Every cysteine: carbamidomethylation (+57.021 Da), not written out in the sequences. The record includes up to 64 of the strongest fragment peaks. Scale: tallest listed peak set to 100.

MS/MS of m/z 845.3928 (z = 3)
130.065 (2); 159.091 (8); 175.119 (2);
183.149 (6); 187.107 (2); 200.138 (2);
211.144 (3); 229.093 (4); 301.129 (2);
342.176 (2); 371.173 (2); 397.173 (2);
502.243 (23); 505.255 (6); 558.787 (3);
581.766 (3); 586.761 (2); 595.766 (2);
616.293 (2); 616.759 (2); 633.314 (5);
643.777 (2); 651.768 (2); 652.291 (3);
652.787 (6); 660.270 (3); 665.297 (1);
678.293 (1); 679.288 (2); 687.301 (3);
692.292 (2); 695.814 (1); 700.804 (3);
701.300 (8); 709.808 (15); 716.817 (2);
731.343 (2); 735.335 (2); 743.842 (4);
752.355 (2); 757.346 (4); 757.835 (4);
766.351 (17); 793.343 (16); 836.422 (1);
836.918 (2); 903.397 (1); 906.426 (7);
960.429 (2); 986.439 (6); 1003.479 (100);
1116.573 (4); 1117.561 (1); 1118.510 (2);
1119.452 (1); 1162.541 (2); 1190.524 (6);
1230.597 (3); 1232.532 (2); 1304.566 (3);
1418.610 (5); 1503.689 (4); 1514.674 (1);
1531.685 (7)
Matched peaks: 159.091 is imm. W, 175.119 is y1, 183.149 is int. LP-CO, 187.107 is b2, 211.144 is int. LP, 229.093 is int. NN, 301.129 is int. WN, 342.176 is int. NNL, 371.173 is int. PIC, 397.173 is y6 2+, 502.243 is y8 2+, 505.255 is y4, 558.787 is y9 2+, 586.761 is b10-H2O 2+, 595.766 is b10 2+, 633.314 is y5, 643.777 is b11-H2O 2+, 652.787 is b11 2+, 700.804 is b12-H2O 2+, 701.300 is b12-NH3 2+, 709.808 is b12 2+, 731.343 is b6, 757.346 is b13-H2O 2+, 757.835 is b13-NH3 2+, 766.351 is b13 2+, 793.343 is y6, 903.397 is b8, 906.426 is y7, 986.439 is b9-H2O, 1003.479 is y8, 1190.524 is b10, 1230.597 is y10, 1304.566 is b11, 1418.610 is b12, 1503.689 is a13, 1514.674 is b13-NH3, 1531.685 is b13
Putative peptide: VSLCRDDGTWNNLPICQGCLR (confident, 99%)
Mods: only the fixed ones; Calculated mass: 2533.1624 Da; Bonds covered: 12 of 20; Neutral mass: 2533.157 Da; Order not fixed by the main ion series: V1-S2, L3-D6, D7-G8, T9-W10, G18-L20

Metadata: Fragmented using HCD. The sample consists of synthetic peptides.